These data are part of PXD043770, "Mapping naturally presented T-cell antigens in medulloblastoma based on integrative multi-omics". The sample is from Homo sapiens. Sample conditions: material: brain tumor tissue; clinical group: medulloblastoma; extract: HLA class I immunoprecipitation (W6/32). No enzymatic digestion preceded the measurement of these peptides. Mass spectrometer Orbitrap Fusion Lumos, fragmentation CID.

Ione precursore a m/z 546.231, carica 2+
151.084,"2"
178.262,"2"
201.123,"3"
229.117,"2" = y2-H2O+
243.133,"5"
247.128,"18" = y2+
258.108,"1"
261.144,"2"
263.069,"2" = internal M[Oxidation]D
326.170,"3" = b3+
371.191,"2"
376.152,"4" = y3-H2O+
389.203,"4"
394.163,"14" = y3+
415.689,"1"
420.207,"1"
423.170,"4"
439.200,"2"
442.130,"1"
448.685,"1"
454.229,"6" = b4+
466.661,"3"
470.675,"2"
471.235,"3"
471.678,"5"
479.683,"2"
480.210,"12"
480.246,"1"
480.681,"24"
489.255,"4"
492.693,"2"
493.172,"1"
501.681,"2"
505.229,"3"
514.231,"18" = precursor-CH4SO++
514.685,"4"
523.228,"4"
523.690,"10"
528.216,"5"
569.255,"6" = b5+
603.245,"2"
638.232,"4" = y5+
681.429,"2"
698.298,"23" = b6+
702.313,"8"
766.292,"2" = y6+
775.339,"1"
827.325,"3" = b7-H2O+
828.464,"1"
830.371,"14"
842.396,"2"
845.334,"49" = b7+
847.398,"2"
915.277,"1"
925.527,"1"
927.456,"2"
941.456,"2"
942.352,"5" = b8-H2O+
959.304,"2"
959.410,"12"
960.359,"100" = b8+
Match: LPDQDEM[Oxidation]DL
Match probability: 0.98
Mods: oxidation on M7 | Calculated mass: 1090.4489 Da | Bonds covered: 6 of 8 | From protein: Nuclear receptor coactivator 4 (NCOA4, Q13772)